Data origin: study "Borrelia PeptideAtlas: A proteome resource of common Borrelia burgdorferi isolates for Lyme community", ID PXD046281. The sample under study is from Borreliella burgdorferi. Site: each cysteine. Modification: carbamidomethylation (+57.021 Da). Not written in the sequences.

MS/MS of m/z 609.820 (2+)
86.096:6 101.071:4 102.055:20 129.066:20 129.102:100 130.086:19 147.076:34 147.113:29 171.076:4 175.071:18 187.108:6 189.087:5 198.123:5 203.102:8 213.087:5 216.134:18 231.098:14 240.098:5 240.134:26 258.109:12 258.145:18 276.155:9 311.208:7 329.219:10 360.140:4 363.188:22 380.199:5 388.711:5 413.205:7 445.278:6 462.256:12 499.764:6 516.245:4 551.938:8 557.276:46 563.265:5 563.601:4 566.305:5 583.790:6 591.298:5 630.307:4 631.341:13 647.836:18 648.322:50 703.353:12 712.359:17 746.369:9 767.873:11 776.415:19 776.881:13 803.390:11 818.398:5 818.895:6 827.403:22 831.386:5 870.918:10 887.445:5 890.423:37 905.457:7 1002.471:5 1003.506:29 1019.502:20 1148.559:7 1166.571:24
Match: no peptide assigned
Neutral mass: 1217.625 Da